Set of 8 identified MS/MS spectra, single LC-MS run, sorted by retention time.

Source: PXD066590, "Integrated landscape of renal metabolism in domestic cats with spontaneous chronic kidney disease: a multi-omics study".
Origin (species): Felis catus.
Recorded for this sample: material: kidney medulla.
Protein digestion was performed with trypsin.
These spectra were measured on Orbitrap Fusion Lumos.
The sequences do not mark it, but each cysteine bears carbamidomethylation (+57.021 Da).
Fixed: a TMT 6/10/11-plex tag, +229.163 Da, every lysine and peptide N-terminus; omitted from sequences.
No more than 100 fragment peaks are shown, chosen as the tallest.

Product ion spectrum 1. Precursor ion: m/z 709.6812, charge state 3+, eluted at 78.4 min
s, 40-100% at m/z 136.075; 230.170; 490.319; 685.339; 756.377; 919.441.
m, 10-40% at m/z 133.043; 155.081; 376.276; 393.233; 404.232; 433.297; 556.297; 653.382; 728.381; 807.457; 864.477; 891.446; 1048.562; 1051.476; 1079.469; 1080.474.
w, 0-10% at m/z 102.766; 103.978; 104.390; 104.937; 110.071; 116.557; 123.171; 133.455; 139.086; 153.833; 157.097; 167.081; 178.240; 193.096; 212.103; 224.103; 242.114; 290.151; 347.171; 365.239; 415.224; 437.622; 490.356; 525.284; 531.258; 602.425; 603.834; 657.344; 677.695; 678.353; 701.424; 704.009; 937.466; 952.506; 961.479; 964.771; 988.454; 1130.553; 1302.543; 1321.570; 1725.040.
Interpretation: YYEAYCPSGPGYGGK (near certain)
Precursor mass error: +1.5 ppm; Share of listed intensity explained: 81%; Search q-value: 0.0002; Protein: LIM zinc-binding domain-containing protein (LPP, A0ABI8AAJ6)
Peaks accounted for: {"y1+": 376.28, "y2+": 433.30, "y3+": 490.32, "y4+": 653.38, "y6+": 807.46, "y6++": 404.23, "y7+": 864.48, "y9+": 1048.56, "b1+": 393.23, "b2+": 556.30, "b3+": 685.34, "b4+": 756.38, "b5+": 919.44, "b6+": 1079.47, "a1+": 365.24, "a3+": 657.34, "a4+": 728.38, "a5+": 891.45, "a6+": 1051.48, "parent-NH3+++": 704.01, "internal-GP": 155.08, "internal-GPG": 212.10, "internal-PSG-H2O": 224.10, "internal-PSG": 242.11, "Imm-C(cam)": 133.04, "Imm-Y": 136.08, "tag ion": 230.17, "b6+ M+1": 1080.47}

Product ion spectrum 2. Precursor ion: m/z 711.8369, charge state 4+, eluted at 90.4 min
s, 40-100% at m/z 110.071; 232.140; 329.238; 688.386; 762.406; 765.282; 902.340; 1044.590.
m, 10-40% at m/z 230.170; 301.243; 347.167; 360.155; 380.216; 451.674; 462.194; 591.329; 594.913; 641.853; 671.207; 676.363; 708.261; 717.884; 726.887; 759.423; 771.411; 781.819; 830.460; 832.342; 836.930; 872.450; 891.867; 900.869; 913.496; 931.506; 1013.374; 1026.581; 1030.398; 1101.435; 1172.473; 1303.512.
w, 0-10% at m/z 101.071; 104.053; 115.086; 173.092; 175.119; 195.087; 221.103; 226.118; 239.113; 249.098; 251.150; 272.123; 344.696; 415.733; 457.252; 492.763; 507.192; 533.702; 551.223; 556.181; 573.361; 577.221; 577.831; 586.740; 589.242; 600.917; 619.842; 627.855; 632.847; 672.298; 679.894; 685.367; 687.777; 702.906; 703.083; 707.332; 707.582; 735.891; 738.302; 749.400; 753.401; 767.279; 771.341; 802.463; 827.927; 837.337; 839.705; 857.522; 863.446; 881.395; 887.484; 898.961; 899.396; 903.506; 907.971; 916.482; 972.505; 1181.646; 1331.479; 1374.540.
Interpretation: VPFDAATLHTSTAMAAQHGMDDDGR (near certain)
Precursor mass error: +0.5 ppm; Share of listed intensity explained: 86%; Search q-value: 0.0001
Peaks accounted for: {"y1+": 175.12, "y2+": 232.14, "y3+": 347.17, "y4+": 462.19, "y5+": 577.22, "y6+": 708.26, "y7+": 765.28, "y8+": 902.34, "y8++": 451.67, "y9+": 1030.40, "y10+": 1101.44, "y10++": 551.22, "y11+": 1172.47, "y11++": 586.74, "y12+": 1303.51, "y13+": 1374.54, "y13++": 687.78, "y14++": 738.30, "y15++": 781.82, "y16++": 832.34, "y17++": 900.87, "y17+++": 600.92, "y19+++": 672.30, "b1+": 329.24, "b3+": 573.36, "b4+": 688.39, "b5+": 759.42, "b6+": 830.46, "b7+": 931.51, "b8+": 1044.59, "b9+": 1181.65, "b9++": 591.33, "b10++": 641.85, "b11++": 685.37, "b12++": 735.89, "b13++": 771.41, "b14++": 836.93, "b15++": 872.45, "b16++": 907.97, "y9-NH3+": 1013.37, "y9-NH3++": 507.19, "y17-H2O++": 891.87, "b7-H2O+": 913.50, "b8-H2O+": 1026.58, "b10-H2O++": 632.85, "b11-H2O++": 676.36, "b12-H2O++": 726.89, "b13-H2O++": 762.41, "b14-H2O++": 827.93, "b15-H2O++": 863.45, "b16-H2O++": 898.96, "a1+": 301.24, "a6+": 802.46, "a7+": 903.51, "parent-H2O++++": 707.33, "parent-NH3++++": 707.58, "internal-AT": 173.09, "internal-HG": 195.09, "internal-HT-H2O": 221.10, "internal-HT": 239.11, "internal-LH": 251.15, "internal-PFD": 360.16, "Imm-Q": 101.07, "Imm-M": 104.05, "Imm-H": 110.07, "tag ion": 230.17}

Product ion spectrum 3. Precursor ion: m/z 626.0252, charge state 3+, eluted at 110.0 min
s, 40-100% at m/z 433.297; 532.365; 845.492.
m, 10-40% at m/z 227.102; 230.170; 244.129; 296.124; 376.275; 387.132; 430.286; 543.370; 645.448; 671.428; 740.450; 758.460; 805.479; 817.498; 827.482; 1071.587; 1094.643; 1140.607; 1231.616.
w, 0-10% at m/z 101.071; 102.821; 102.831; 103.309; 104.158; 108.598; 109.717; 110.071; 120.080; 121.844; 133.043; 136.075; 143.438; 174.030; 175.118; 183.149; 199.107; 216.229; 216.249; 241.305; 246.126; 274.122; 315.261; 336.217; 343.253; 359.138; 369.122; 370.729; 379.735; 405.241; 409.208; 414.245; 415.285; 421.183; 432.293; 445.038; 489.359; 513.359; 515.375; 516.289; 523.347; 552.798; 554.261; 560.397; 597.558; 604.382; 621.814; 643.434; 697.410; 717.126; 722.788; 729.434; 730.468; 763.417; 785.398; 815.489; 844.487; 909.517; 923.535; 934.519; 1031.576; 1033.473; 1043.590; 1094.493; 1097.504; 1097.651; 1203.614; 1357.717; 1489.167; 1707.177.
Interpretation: LSIQSSPECIVGK (near certain)
Precursor mass error: -0.2 ppm; Share of listed intensity explained: 71%; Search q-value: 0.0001; Protein: Transglutaminase-like domain-containing protein (F13A1, A0ABI7ZQ87)
Peaks accounted for: {"y1+": 376.28, "y2+": 433.30, "y3+": 532.37, "y4+": 645.45, "y5+": 805.48, "y6+": 934.52, "y7+": 1031.58, "y7++": 516.29, "b1+": 343.25, "b2+": 430.29, "b3+": 543.37, "b4+": 671.43, "b5+": 758.46, "b6+": 845.49, "b8+": 1071.59, "b9+": 1231.62, "y2-H2O+": 415.29, "b5-H2O+": 740.45, "b6-H2O+": 827.48, "a1+": 315.26, "a3+": 515.38, "a4+": 643.43, "a5+": 730.47, "a6+": 817.50, "a8+": 1043.59, "internal-PE-CO": 199.11, "internal-PE": 227.10, "internal-CI-CO": 246.13, "internal-CI": 274.12, "internal-PEC-H2O": 369.12, "internal-PEC": 387.13, "Imm-Q": 101.07, "Imm-C(cam)": 133.04, "tag ion": 230.17}

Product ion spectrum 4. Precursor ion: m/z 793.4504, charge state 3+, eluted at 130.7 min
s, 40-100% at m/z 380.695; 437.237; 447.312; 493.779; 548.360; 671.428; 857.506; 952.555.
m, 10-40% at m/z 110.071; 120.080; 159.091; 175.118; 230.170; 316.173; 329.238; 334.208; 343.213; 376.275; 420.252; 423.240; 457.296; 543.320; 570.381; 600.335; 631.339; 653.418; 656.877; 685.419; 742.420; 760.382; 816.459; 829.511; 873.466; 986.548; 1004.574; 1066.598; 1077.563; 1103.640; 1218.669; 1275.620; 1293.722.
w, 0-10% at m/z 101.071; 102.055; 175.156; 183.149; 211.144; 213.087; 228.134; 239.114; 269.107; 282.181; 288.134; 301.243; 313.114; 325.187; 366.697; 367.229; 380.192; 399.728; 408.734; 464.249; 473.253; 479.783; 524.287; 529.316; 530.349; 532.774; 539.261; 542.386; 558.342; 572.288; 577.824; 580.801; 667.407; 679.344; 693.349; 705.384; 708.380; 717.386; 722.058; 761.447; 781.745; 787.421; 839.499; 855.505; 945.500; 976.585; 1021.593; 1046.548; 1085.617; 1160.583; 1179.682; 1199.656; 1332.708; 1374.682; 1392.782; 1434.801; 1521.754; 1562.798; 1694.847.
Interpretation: TYHELLVNLNPIAQPLASR (near certain)
Precursor mass error: -1.1 ppm; Share of listed intensity explained: 45%; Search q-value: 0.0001; Protein: H/ACA ribonucleoprotein complex subunit 2 (NHP2, A0ABI7ZJY7)
Peaks accounted for: {"y1+": 175.12, "y5+": 543.32, "y7+": 742.42, "y8+": 855.51, "y9+": 952.56, "y10+": 1066.60, "y11+": 1179.68, "y12+": 1293.72, "y13+": 1392.78, "b3+": 631.34, "b3++": 316.17, "b4+": 760.38, "b4++": 380.70, "b5+": 873.47, "b5++": 437.24, "b6+": 986.55, "b6++": 493.78, "b7+": 1085.62, "b8+": 1199.66, "b8++": 600.34, "b9++": 656.88, "b10-NH3++": 705.38, "internal-PI-CO": 183.15, "internal-PI": 211.14, "internal-NL": 228.13, "internal-PIA": 282.18, "internal-LNP": 325.19, "internal-HEL": 380.19, "Imm-Q": 101.07, "Imm-E": 102.06, "Imm-H": 110.07, "tag ion": 230.17}

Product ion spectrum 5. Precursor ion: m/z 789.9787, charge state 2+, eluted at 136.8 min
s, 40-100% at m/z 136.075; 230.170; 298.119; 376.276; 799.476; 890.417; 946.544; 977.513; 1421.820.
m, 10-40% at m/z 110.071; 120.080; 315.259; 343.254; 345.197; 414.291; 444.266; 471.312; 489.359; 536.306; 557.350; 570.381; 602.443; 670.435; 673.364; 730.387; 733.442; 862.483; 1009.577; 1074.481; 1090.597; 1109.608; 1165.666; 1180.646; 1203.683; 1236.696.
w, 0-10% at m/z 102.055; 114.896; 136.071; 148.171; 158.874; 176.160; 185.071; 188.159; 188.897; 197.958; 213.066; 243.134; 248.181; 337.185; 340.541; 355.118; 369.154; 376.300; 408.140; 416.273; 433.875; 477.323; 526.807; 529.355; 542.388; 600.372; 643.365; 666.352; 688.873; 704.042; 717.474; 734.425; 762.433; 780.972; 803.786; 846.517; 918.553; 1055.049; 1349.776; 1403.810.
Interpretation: IAGVYEDLLK (near certain)
Precursor mass error: -0.4 ppm; Share of listed intensity explained: 41%; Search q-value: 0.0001; Protein: Albumin domain-containing protein (AFM, A0ABI7XFI2)
Peaks accounted for: {"y1+": 376.28, "y2+": 489.36, "y3+": 602.44, "y4+": 717.47, "y5+": 846.52, "y6+": 1009.58, "y8+": 1165.67, "y9+": 1236.70, "b1+": 343.25, "b2+": 414.29, "b3+": 471.31, "b4+": 570.38, "b5+": 733.44, "b6+": 862.48, "b7+": 977.51, "b8+": 1090.60, "b9+": 1203.68, "a1+": 315.26, "a4+": 542.39, "parent-H2O++": 780.97, "internal-YED": 408.14, "Imm-E": 102.06, "Imm-Y": 136.08, "tag ion": 230.17}

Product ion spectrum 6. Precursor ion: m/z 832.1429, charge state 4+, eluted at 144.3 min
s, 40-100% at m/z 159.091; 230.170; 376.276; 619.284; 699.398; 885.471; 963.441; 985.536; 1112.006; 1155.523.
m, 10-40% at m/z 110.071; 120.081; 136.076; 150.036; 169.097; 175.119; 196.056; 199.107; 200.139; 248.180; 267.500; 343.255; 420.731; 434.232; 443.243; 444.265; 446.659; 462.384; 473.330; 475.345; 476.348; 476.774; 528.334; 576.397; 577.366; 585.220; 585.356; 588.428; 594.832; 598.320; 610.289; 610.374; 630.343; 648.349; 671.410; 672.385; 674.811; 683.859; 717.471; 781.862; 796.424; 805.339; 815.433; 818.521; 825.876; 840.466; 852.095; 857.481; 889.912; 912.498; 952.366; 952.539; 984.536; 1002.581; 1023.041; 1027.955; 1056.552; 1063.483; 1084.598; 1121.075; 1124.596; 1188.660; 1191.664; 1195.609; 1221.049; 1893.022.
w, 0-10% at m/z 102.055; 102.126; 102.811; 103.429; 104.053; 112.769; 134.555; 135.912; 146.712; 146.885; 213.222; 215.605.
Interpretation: GQLGNWMSPAEFQQAVDERFPGCMQGR (near certain)
Precursor mass error: -0.1 ppm; Share of listed intensity explained: 40%; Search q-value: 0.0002; Protein: phosphoenolpyruvate carboxykinase (GTP) (PCK2, A0ABI7ZXR9)
Peaks accounted for: {"y1+": 175.12, "y7+": 805.34, "y10++": 619.28, "y14++": 825.88, "y15++": 889.91, "y16++": 963.44, "y17++": 1027.96, "y18++": 1063.48, "y19++": 1112.01, "y20++": 1155.52, "y21++": 1221.05, "b3+": 528.33, "b4+": 585.36, "b5+": 699.40, "b6+": 885.47, "a6+": 857.48, "Imm-E": 102.06, "Imm-M": 104.05, "Imm-F": 120.08, "Imm-W": 159.09, "tag ion": 230.17}
Looks chimeric with: IPHFGYCDEVDLTELVK (3+, m/z 831.77): y1+ 376.28, y2+ 475.35, b3+ 577.37, y3+ 588.43, y4+ 717.47, y5+ 818.52

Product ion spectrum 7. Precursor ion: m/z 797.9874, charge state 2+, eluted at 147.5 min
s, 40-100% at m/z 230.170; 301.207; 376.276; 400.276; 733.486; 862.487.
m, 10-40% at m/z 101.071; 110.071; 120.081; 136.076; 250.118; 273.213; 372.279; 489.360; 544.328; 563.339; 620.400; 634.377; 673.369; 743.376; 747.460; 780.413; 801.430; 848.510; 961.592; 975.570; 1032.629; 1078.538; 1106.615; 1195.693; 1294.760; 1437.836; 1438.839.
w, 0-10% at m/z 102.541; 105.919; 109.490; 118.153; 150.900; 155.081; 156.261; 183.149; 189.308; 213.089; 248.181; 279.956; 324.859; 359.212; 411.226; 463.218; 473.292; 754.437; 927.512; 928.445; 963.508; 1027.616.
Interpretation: AVYAIDLMLK (near certain)
Precursor mass error: +2.0 ppm; Share of listed intensity explained: 64%; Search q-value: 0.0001; Protein: Tubulin--tyrosine ligase-like protein 12 SET-like domain-containing protein (TTLL12, A0ABI7ZRJ5)
Peaks accounted for: {"y1+": 376.28, "y2+": 489.36, "y3+": 620.40, "y4+": 733.49, "y5+": 848.51, "y6+": 961.59, "y7+": 1032.63, "y8+": 1195.69, "y9+": 1294.76, "b1+": 301.21, "b2+": 400.28, "b3+": 563.34, "b4+": 634.38, "b5+": 747.46, "b6+": 862.49, "b7+": 975.57, "b8+": 1106.62, "a1+": 273.21, "a2+": 372.28, "internal-YAID": 463.22, "Imm-Y": 136.08, "tag ion": 230.17}

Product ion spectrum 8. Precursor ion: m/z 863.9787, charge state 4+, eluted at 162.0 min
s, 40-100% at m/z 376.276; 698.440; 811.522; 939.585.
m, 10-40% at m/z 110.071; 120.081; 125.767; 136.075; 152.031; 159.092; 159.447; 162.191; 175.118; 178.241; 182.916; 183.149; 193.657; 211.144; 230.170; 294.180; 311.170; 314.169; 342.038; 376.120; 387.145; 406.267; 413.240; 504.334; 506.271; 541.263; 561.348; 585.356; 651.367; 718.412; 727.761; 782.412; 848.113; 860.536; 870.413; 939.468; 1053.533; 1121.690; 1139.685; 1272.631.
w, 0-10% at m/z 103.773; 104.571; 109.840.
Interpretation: LQGGLIQLSFPLSVEPTLGTYNIMM(+15.99)QK (very likely)
Precursor mass error: -0.2 ppm; Share of listed intensity explained: 53%; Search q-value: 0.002; Protein: Pregnancy zone protein-like (PZP, A0ABI7YCX2)
Peaks accounted for: {"y1+": 376.28, "y2+": 504.33, "y3+": 651.37, "y4+": 782.41, "b4+": 585.36, "b5+": 698.44, "b6+": 811.52, "b7+": 939.59, "b9+": 1139.69, "y4-CH4SO+": 718.41, "b9-H2O+": 1121.69, "internal-PL-CO": 183.15, "internal-PL": 211.14, "Imm-F": 120.08, "Imm-Y": 136.08, "tag ion": 230.17}